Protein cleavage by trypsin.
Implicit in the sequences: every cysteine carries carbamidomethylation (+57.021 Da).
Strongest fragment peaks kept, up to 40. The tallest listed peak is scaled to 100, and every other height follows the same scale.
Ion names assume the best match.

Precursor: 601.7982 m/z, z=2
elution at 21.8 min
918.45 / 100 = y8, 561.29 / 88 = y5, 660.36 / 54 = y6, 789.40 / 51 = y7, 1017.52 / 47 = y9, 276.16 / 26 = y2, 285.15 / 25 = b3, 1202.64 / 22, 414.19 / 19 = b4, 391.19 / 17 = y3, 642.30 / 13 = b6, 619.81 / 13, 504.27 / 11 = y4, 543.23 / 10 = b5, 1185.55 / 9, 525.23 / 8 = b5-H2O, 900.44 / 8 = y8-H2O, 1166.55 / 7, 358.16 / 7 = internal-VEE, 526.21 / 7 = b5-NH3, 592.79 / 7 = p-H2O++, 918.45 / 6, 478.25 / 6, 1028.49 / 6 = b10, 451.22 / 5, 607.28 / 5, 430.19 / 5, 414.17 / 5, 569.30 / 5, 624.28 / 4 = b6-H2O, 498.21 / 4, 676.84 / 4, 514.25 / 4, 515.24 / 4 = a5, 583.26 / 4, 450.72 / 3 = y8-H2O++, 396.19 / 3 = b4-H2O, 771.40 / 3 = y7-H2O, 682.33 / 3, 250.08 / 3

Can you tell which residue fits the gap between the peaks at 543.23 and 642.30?
The gap comes to 99.07. The residue that fits is valine (V), residue mass 99.07.

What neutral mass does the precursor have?
First m/z − 1.00728, then × 2: 1201.582 Da.

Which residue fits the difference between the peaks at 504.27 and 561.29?
The match is glycine (G): gap 57.02, residue mass 57.02.

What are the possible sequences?
1. NAVEEVGIDTR [very high, 99%]